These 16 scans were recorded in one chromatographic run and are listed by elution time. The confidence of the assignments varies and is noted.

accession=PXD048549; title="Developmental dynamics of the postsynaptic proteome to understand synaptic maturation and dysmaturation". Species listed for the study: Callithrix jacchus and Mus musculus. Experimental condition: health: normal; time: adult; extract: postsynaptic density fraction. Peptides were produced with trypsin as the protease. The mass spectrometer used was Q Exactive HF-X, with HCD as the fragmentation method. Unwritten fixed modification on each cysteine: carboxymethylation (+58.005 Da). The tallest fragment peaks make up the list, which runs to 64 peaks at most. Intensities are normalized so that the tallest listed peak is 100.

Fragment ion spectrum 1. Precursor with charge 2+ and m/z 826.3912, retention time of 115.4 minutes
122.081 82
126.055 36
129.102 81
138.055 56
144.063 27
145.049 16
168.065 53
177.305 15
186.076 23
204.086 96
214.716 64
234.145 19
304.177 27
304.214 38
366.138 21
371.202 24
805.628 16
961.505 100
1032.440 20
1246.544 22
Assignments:
234.145	y2
371.202	y3
129.102	y1-H2O
Leading candidate: KYNTDCVQGLTHSK
How sure: possible, 60%

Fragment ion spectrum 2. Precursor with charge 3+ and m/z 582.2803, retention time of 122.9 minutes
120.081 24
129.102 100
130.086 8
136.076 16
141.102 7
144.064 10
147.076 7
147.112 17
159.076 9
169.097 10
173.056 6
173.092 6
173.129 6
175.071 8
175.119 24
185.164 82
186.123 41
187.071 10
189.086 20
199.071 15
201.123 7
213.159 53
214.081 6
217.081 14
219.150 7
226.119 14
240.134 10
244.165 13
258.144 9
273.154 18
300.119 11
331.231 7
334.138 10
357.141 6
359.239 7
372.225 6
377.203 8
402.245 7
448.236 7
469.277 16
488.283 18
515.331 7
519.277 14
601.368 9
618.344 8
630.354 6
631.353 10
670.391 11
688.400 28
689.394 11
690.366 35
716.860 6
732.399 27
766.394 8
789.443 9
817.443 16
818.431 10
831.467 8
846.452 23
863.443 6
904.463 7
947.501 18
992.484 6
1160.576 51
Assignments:
175.119	y1
402.245	y3
515.331	y4
630.354	y5
Leading candidate: KTPNNPSCNTDLINR
How sure: probable, 90%
Precursor error: -1.1 ppm
Share of listed intensity explained: 4%
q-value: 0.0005
Residues whose order the peaks leave open: K1-T10, I13-N14
Further peaks fit a co-eluting peptide: VLVSGKPAESSAVAATEK/3 at m/z 581.99, with y1 147.112, b2 213.159, y3 377.203, y5 519.277, y6 618.344, y9 863.443, y10 992.484, y12 1160.576

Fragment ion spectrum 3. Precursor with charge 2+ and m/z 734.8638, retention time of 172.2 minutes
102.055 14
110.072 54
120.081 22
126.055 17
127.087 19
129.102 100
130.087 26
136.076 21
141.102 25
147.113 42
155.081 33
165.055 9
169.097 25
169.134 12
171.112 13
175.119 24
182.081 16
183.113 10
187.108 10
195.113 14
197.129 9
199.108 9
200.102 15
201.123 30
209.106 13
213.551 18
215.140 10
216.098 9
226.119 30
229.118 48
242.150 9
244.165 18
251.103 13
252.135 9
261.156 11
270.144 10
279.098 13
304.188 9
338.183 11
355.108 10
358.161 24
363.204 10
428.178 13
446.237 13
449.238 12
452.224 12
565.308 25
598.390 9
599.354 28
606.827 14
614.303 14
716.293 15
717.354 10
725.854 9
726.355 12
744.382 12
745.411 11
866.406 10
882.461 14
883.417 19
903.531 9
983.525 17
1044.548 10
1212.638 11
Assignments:
147.113	y1
261.156	y2
745.411	y7
983.525	y9
129.102	y1-H2O
130.087	y1-NH3
355.108	b3-H2O
725.854	prec-H2O^2
726.355	prec-NH3^2
110.072	immonium H
Leading candidate: CPNLTHLNLSGNK
How sure: probable, 90%
Precursor error: -0.7 ppm
Share of listed intensity explained: 25%
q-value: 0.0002
Residues whose order the peaks leave open: C1-L4, T5-H6, L7-G11

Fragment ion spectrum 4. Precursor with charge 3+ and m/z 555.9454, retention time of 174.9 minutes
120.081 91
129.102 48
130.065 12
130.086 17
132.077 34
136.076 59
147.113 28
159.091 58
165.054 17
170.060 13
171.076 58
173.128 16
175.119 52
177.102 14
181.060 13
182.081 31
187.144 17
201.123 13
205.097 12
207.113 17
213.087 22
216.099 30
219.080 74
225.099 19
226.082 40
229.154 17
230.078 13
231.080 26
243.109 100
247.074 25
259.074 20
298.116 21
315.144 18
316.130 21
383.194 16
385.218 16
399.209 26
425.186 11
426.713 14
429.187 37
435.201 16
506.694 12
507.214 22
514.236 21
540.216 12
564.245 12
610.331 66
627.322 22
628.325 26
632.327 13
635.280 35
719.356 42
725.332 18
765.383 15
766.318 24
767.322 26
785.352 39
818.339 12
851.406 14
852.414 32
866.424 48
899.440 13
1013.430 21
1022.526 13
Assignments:
147.113	y1
385.218	y3
610.331	y5
1022.526	y9
316.130	b2
129.102	y1-H2O
130.086	y1-NH3
298.116	b2-H2O
159.091	immonium W
Leading candidate: WELSQPDSIPQHTK
How sure: probable, 90%
Precursor error: -0.9 ppm
Share of listed intensity explained: 16%
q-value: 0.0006
Residues whose order the peaks leave open: W1-E2, L3-Q5, P6-I9, P10-Q11, H12-T13

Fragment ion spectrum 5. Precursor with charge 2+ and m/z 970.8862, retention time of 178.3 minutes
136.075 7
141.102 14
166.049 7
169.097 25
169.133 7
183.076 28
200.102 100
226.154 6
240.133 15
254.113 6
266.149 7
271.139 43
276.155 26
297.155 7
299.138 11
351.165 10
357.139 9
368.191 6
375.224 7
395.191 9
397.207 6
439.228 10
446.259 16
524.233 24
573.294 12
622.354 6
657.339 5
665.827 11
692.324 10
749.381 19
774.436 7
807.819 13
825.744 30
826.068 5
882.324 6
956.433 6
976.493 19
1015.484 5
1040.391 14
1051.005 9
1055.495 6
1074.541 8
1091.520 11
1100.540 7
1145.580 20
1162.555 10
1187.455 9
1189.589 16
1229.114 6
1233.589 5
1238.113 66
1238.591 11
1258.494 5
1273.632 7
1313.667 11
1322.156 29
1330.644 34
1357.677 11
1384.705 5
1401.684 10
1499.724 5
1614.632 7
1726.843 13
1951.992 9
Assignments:
882.324	y8
1040.391	y10
1187.455	y11
1258.494	y12
1614.632	y16
807.819	y16^2
299.138	a2
136.075	immonium Y
Leading candidate: YYPSGDAFASGSDDATCR
How sure: probable, 90%
Precursor error: +2.5 ppm
Share of listed intensity explained: 8%
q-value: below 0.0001
Residues whose order the peaks leave open: P3-D6, A9-S10, G11-R18

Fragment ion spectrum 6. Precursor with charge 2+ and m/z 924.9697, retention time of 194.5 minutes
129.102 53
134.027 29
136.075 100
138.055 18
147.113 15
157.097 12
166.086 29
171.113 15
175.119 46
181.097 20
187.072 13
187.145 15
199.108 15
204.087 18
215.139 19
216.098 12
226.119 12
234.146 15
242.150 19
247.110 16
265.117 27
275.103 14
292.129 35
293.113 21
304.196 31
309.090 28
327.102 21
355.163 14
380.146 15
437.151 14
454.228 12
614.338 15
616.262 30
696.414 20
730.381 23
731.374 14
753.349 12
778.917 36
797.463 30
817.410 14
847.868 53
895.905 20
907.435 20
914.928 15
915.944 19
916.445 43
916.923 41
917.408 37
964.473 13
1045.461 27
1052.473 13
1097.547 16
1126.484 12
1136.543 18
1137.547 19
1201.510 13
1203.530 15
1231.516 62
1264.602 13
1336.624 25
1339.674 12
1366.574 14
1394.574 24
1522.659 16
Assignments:
175.119	y1
797.463	y7
614.338	y10^2
778.917	y13^2
293.113	b2
380.146	b3
1052.473	b8
1097.547	y9-NH3
1339.674	y11-NH3
275.103	b2-H2O
265.117	a2
916.445	prec-NH3^2
136.075	immonium Y
Leading candidate: YESLELCRPVLQQGR
How sure: probable, 90%
Precursor error: +2.6 ppm
Share of listed intensity explained: 26%
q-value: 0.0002
Residues whose order the peaks leave open: Y1-E2, L4-E5, L6-R8, P9-G14

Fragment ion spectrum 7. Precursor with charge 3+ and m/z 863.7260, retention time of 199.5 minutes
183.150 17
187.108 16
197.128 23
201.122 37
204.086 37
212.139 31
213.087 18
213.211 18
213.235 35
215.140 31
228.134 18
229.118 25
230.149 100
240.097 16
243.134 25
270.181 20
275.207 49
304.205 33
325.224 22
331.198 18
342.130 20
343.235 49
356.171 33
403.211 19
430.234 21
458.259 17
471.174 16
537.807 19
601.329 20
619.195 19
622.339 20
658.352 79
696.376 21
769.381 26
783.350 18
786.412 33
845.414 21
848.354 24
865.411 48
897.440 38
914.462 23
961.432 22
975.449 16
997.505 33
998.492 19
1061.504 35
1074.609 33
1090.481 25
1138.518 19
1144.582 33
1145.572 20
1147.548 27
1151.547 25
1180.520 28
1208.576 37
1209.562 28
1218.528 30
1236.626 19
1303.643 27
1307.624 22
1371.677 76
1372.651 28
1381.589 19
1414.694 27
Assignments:
275.207	y2
601.329	y6
658.352	y7
786.412	y8
914.462	y9
1061.504	y10
1208.576	y11
1180.520	y20^2
230.149	b2
343.235	b3
458.259	b4
848.354	b7
961.432	b8
1090.481	b9
1218.528	b10
1381.589	b11
187.108	y3-NH3^2
769.381	y8-NH3
897.440	y9-NH3
997.505	y10-CH4SO
1144.582	y11-CH4SO
212.139	b2-H2O
325.224	b3-H2O
Leading candidate: TKIDCDNLEQYFM(ox)QQGGGPDKK
How sure: confident, 99%
Precursor error: +1.5 ppm
Share of listed intensity explained: 43%
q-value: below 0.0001
Residues whose order the peaks leave open: T1-K2, C5-N7, G17-D20

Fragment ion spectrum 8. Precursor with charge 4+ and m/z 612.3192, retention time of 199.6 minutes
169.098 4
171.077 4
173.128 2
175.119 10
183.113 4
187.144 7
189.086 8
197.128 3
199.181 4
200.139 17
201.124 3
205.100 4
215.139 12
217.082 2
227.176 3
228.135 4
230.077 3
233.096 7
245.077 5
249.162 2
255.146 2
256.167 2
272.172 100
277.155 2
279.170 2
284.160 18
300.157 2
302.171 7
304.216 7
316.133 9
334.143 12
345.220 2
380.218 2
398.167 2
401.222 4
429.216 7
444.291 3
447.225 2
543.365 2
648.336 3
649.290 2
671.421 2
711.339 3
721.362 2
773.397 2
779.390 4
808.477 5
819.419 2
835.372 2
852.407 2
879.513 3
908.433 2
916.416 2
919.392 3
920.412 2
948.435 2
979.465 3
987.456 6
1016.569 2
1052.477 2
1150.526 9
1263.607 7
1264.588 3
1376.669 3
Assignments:
175.119	y1
345.220	y3
444.291	y4
543.365	y5
671.421	y6
808.477	y7
879.513	y8
1016.569	y9
819.419	y14^2
228.135	b2
721.362	b7-NH3
200.139	a2
Leading candidate: NIDNPALADIYTEHAHQVVVAR
How sure: probable, 90%
Precursor error: +3.1 ppm
Share of listed intensity explained: 14%
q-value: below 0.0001
Residues whose order the peaks leave open: N1-I2, D3-A8, D9-E13, V20-A21

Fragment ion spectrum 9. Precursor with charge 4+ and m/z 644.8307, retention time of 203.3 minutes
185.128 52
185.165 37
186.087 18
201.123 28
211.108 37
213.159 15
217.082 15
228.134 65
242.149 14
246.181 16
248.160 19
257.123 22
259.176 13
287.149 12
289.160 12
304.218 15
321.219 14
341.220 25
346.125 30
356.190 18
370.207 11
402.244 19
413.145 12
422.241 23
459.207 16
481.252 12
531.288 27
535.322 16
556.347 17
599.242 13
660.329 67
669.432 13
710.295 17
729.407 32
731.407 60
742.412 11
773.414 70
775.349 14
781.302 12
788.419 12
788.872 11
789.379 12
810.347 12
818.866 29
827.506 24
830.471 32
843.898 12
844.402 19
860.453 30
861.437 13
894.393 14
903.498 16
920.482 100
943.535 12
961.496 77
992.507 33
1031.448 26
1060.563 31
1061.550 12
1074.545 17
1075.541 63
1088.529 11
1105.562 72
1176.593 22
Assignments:
248.160	y2
781.302	y6
894.393	y7
1031.448	y8
775.349	y12^2
818.866	y13^2
556.347	b5
669.432	b6
827.506	b8
710.295	y11-NH3^2
810.347	y13-NH3^2
Leading candidate: KKDALLSALSIQNYHLECNETK
How sure: probable, 90%
Precursor error: -0.6 ppm
Share of listed intensity explained: 12%
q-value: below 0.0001
Residues whose order the peaks leave open: K1-L5, S7-A8, I11-Y14, E17-E20, T21-K22

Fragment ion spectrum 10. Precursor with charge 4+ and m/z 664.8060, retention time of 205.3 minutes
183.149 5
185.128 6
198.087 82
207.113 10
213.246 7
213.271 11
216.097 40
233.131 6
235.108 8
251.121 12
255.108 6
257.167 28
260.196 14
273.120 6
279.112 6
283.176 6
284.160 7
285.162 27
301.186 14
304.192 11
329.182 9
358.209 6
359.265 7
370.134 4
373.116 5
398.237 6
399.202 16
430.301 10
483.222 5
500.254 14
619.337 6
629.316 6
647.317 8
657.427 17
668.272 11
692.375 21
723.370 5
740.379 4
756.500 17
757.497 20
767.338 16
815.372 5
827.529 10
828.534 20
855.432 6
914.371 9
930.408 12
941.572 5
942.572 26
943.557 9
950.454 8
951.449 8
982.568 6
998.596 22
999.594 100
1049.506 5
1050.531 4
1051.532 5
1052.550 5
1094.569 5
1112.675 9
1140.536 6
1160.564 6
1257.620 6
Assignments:
692.375	y6
855.432	y7
1160.564	y10
1257.620	y11
629.316	y11^2
815.372	y14^2
668.272	b6
767.338	b7
914.371	b8
Leading candidate: THEGWGVM(ox)LPCNPPAHYPGLSYR
How sure: probable, 90%
Precursor error: -1.9 ppm
Share of listed intensity explained: 11%
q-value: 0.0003
Residues whose order the peaks leave open: T1-G6, P10-N12, P14-H16, P18-R23
Further peaks fit a co-eluting peptide: GSALGNAVNLAVLK/2 at m/z 663.89, with b3 216.097, y2 260.196, y4 430.301, y6 657.427, y8 827.529, y9 941.572

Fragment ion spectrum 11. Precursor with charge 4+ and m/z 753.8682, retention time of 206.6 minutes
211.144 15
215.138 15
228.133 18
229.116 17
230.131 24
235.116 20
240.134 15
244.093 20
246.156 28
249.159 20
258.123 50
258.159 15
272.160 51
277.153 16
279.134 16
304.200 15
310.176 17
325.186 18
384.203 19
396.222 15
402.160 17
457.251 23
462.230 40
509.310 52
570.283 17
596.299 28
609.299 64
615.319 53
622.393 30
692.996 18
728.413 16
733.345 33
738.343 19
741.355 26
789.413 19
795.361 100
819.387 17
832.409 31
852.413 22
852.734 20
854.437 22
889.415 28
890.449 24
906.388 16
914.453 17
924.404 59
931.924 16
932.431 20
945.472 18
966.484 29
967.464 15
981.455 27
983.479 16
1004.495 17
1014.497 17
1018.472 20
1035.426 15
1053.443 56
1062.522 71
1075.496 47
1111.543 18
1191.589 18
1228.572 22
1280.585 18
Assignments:
310.176	y2
966.484	y7
945.472	y16^2
1062.522	y18^2
1228.572	y21^2
819.387	y21^3
852.413	y22^3
914.453	y23^3
272.160	b3
889.415	b8
741.355	b7-NH3
Leading candidate: TVAWVSNMPHLSADIESAHIEREEYK
How sure: probable, 90%
Precursor error: -0.3 ppm
Share of listed intensity explained: 19%
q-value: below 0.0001
Residues whose order the peaks leave open: T1-A3, S6-M8, P9-H10, L11-H19, I20-E24, Y25-K26

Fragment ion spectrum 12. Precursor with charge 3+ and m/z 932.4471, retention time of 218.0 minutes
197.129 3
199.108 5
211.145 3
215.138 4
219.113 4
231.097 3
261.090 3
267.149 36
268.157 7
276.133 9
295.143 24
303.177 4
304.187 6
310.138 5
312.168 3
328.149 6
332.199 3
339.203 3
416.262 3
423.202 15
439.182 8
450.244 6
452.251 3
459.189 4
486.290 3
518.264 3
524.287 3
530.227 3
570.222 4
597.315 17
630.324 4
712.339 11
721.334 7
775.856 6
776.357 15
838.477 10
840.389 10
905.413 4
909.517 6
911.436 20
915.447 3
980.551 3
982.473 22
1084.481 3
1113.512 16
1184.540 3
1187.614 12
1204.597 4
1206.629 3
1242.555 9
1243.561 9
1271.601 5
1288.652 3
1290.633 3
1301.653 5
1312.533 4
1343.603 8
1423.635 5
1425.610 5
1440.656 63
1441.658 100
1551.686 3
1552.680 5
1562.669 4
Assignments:
1312.533	y10
1425.610	y11
1562.669	y12
1084.481	y17^2
339.203	b4-H2O
Leading candidate: AALTSALSIQNYHLECTETQAWMR
How sure: possible, 60%
Further peaks fit a co-eluting peptide: AFLADPSAFAAAAPVAAATTAAPAAAAAAPAK/3 at m/z 932.50, with b2 219.113, b3 332.199, b5 518.264, y10 838.477, y11 909.517, y12 980.551, b13 1204.597, b14 1301.653

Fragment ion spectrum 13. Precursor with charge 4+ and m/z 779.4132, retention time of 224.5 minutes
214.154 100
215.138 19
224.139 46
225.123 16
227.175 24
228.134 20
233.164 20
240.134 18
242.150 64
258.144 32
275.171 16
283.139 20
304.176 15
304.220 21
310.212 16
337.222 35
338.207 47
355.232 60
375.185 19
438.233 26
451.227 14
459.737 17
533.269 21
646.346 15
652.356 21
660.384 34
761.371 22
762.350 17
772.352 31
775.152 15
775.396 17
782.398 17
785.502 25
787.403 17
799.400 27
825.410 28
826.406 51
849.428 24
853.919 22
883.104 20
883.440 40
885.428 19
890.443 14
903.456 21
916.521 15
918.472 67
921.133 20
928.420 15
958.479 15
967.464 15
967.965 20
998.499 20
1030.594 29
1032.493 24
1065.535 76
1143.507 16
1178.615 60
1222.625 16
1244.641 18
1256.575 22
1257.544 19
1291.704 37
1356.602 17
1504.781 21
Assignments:
275.171	y2
438.233	y3
652.356	y5
918.472	y7
459.737	y7^2
1065.535	y8
533.269	y8^2
1178.615	y9
1291.704	y10
646.346	y10^2
787.403	y20^3
849.428	y22^3
883.104	y23^3
242.150	b2
355.232	b3
258.144	y2-NH3
451.227	y7-NH3^2
224.139	b2-H2O
225.123	b2-NH3
337.222	b3-H2O
338.207	b3-NH3
1222.625	b11-NH3
825.410	b15-H2O^2
853.919	b16-H2O^2
903.456	b17-H2O^2
214.154	a2
775.152	prec-NH3^4
215.138	int LT
227.175	int LL
228.134	int IGG
775.396	prec-NH3^4 iso1
883.440	y23^3 iso1
Leading candidate: QLLLTADDRVNPCIGGVILFHETLYQK
How sure: probable, 90%
Precursor error: +0.6 ppm
Share of listed intensity explained: 61%
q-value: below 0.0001
Residues whose order the peaks leave open: Q1-L2, A6-D7, D8-V17, H21-E22, T23-L24, Q26-K27

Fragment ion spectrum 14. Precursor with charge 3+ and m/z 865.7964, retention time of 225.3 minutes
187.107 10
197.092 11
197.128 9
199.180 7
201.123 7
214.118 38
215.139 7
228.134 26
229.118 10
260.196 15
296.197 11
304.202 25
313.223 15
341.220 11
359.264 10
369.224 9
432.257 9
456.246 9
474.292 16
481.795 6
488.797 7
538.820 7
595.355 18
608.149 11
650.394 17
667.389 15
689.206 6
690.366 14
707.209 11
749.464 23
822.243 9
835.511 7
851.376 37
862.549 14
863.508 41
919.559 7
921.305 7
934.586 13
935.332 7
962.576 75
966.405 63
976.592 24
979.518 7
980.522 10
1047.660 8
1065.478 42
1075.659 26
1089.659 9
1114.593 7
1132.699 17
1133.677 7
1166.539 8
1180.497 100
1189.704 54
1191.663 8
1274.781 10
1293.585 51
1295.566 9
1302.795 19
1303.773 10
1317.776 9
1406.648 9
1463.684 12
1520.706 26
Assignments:
260.196	y2
359.264	y3
474.292	y4
690.366	y6
851.376	y7
966.405	y8
1065.478	y9
1180.497	y10
1293.585	y11
1463.684	y13
1520.706	y14
214.118	b2
667.389	b6
863.508	b8
432.257	b8^2
962.576	b9
481.795	b9^2
1075.659	b10
1189.704	b12
595.355	b12^2
1302.795	b13
197.092	b2-NH3
835.511	a8
934.586	a9
1047.660	a10
197.128	int PV
201.123	int LD-CO
228.134	int IGG
229.118	int LD
296.197	int PVV
341.220	int IGGL
650.394	int PSRLPV
Leading candidate: VNPSRLPVVIGGLLDVDCSEDVIK
How sure: confident, 99%
Precursor error: +1.9 ppm
Share of listed intensity explained: 71%
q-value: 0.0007
Residues whose order the peaks leave open: V1-N2, P3-L6, P7-V8, S19-E20, I23-K24

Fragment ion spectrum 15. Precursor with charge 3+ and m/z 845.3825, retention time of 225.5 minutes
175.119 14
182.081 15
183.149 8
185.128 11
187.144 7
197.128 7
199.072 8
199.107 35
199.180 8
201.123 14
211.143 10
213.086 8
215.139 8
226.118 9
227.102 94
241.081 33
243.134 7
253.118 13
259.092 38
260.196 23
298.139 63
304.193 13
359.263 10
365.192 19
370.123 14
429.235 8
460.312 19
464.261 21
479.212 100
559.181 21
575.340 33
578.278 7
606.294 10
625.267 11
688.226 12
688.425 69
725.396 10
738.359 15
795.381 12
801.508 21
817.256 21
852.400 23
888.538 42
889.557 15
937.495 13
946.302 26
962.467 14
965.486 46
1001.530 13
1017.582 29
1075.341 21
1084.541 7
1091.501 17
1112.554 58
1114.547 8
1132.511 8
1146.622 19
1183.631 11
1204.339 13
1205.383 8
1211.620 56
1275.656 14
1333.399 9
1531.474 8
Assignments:
260.196	y2
359.263	y3
460.312	y4
575.340	y5
688.425	y6
801.508	y7
888.538	y8
1017.582	y9
1146.622	y10
1275.656	y11
185.128	b2
226.118	int PAG
429.235	int SILD
559.181	int PAGCGD
Leading candidate: AIPAGCGDEEEEEEESILDTVLK
How sure: confident, 99%
Precursor error: -0.3 ppm
Share of listed intensity explained: 24%
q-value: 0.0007
Residues whose order the peaks leave open: A1-I2, P3-E12, L22-K23

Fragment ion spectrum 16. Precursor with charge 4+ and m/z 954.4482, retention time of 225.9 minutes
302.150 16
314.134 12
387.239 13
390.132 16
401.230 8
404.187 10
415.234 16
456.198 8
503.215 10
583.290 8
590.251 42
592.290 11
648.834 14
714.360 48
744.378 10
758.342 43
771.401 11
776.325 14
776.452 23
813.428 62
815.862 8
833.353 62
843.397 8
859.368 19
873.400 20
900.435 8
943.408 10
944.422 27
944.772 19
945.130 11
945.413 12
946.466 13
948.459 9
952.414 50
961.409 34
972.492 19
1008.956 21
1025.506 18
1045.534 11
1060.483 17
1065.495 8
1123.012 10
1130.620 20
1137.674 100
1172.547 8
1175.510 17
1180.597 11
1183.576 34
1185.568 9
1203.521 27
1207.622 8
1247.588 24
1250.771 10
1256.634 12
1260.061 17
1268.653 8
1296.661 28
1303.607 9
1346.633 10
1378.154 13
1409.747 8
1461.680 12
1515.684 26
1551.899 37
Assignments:
404.187	y3
590.251	y5
776.325	y6
833.353	y7
961.409	y8
1060.483	y9
1175.510	y10
1303.607	y11
1515.684	y13
758.342	y13^2
815.862	y14^2
859.368	y15^2
952.414	y16^2
1008.956	y17^2
1065.495	y18^2
1123.012	y19^2
1203.521	y20^2
1260.061	y21^2
401.230	b3
714.360	b6
813.428	b7
1025.506	b9
1183.576	b11
592.290	b11^2
1296.661	b12
648.834	b12^2
1409.747	b13
843.397	b15^2
1378.154	b24^2
943.408	y8-H2O
583.290	b11-H2O^2
1247.588	b22-H2O^2
314.134	int PTD
390.132	int LCD
503.215	int LLCD
Leading candidate: IMRPTDVPDTGLLCDLLWSDPDKDVQGWGENDR
How sure: confident, 99%
Precursor error: +0.6 ppm
Share of listed intensity explained: 61%
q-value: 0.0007
Residues whose order the peaks leave open: I1-R3, P4-D6, P8-D9, T10-G11, P21-D22, G29-E30, N31-R33